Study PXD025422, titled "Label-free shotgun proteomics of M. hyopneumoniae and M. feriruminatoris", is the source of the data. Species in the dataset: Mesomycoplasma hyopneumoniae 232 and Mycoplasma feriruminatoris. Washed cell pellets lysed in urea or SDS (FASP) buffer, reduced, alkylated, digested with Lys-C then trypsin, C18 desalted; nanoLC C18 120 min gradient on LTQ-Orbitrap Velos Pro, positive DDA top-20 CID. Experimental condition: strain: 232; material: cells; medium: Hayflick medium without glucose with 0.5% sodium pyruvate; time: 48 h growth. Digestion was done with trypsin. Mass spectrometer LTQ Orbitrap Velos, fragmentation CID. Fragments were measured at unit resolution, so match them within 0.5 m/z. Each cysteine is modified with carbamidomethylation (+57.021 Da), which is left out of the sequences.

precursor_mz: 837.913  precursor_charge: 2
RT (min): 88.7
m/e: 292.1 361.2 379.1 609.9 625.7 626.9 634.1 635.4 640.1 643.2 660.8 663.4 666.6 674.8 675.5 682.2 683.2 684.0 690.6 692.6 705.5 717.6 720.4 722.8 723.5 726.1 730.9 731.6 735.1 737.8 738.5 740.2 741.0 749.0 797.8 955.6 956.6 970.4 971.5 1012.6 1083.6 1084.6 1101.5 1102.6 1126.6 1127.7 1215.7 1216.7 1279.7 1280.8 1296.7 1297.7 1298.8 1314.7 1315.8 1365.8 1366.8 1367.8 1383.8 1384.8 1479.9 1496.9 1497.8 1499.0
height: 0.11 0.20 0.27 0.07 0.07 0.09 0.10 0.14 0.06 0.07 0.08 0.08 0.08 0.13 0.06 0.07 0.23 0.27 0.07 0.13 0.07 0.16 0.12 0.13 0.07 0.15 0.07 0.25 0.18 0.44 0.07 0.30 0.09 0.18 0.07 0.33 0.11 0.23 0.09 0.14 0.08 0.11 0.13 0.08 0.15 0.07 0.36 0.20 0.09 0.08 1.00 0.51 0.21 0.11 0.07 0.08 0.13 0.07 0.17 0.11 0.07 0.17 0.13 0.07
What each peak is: 292.1 y2, 379.1 y3, 663.4 y6, 720.4 y7, 970.4 y9, 1101.5 y10, 1215.7 y11, 1314.7 y12, 731.6 y13++, 361.2 b3, 705.5 b6, 955.6 b8, 1012.6 b9, 1126.6 b10, 1296.7 b12, 1383.8 b13, 692.6 b13++, 1496.9 b14, 749.0 b14++, 1083.6 y10-H2O, 1084.6 y10-NH3, 1279.7 b12-NH3, 1365.8 b13-H2O, 1366.8 b13-NH3, 1479.9 b14-NH3, 956.6 b8 M+1, 971.5 y9 M+1, 1102.6 y10 M+1, 1127.7 b10 M+1, 1216.7 y11 M+1, 1280.8 b12-NH3 M+1, 1297.7 b12 M+1, 1315.8 y12 M+1, 1367.8 b13-NH3 M+1, 1384.8 b13 M+1, 1497.8 b14 M+1
Peptide: VNFVNMHIGNGISLC - 0.99
Elemental formula: C72H115N21O21S2; Calculated monoisotopic mass: 1673.8018 Da; Share of listed intensity explained: 63%; Bonds covered: 11 of 14; Organism: Mesomycoplasma hyopneumoniae; Observed mass: 1673.811 Da; Specificity: one end was not made by the enzyme; Stretches of unproven order: V1-N2, H7-I8, G11-I12